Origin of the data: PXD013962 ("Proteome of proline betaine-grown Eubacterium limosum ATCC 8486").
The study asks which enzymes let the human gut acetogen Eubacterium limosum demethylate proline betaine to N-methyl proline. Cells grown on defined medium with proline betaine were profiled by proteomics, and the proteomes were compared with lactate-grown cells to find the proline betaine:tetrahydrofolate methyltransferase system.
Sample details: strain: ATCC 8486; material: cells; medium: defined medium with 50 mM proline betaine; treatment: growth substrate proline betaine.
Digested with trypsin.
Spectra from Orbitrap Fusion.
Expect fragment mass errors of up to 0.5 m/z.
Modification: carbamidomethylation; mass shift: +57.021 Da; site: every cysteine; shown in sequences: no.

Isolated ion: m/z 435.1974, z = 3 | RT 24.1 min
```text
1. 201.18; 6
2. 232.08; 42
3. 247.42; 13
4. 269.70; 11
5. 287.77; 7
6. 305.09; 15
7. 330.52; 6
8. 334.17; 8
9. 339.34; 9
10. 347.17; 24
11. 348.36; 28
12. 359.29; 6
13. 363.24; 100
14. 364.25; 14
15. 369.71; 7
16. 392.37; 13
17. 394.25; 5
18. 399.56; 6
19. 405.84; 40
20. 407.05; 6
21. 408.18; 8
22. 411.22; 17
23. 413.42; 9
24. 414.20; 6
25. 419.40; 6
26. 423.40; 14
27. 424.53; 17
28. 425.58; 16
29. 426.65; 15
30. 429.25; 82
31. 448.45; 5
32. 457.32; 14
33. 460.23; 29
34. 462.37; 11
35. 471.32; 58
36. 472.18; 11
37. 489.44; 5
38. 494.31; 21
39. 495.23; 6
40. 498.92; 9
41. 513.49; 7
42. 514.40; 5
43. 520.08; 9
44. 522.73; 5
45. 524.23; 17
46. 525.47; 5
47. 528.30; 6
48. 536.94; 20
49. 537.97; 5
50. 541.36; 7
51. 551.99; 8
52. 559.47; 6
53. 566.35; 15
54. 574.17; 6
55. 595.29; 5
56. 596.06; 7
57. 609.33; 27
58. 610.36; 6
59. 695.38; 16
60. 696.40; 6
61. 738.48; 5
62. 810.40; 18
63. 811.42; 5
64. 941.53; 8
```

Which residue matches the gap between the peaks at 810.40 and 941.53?
The difference is 131.13, which corresponds to methionine (M), residue mass 131.04.

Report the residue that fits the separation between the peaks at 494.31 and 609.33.
The gap equals 115.02 and corresponds to aspartate (D), which has a residue mass of 115.03.

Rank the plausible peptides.
SEHVIEDMMGR
Chance of being right: 0.99
Competing matches: -

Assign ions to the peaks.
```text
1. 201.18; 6 [?]
2. 232.08; 42 [y2]
3. 247.42; 13 [?]
4. 269.70; 11 [?]
5. 287.77; 7 [?]
6. 305.09; 15 [y5^2]
7. 330.52; 6 [?]
8. 334.17; 8 [?]
9. 339.34; 9 [b6-H2O^2]
10. 347.17; 24 [?]
11. 348.36; 28 [b6^2]
12. 359.29; 6 [?]
13. 363.24; 100 [y3]
14. 364.25; 14 [y3+i]
15. 369.71; 7 [y6^2]
16. 392.37; 13 [?]
17. 394.25; 5 [?]
18. 399.56; 6 [?]
19. 405.84; 40 [b7^2]
20. 407.05; 6 [?]
21. 408.18; 8 [?]
22. 411.22; 17 [?]
23. 413.42; 9 [?]
24. 414.20; 6 [?]
25. 419.40; 6 [?]
26. 423.40; 14 [?]
27. 424.53; 17 [?]
28. 425.58; 16 [?]
29. 426.65; 15 [?]
30. 429.25; 82 [precursor-H2O^3]
31. 448.45; 5 [?]
32. 457.32; 14 [?]
33. 460.23; 29 [?]
34. 462.37; 11 [b8-H2O^2]
35. 471.32; 58 [b8^2]
36. 472.18; 11 [?]
37. 489.44; 5 [?]
38. 494.31; 21 [y4]
39. 495.23; 6 [y4+i]
40. 498.92; 9 [?]
41. 513.49; 7 [?]
42. 514.40; 5 [?]
43. 520.08; 9 [?]
44. 522.73; 5 [?]
45. 524.23; 17 [?]
46. 525.47; 5 [?]
47. 528.30; 6 [?]
48. 536.94; 20 [b9^2]
49. 537.97; 5 [?]
50. 541.36; 7 [?]
51. 551.99; 8 [?]
52. 559.47; 6 [?]
53. 566.35; 15 [b5]
54. 574.17; 6 [?]
55. 595.29; 5 [?]
56. 596.06; 7 [?]
57. 609.33; 27 [y5]
58. 610.36; 6 [y5+i]
59. 695.38; 16 [b6]
60. 696.40; 6 [b6+i]
61. 738.48; 5 [y6]
62. 810.40; 18 [b7]
63. 811.42; 5 [b7+i]
64. 941.53; 8 [b8]
```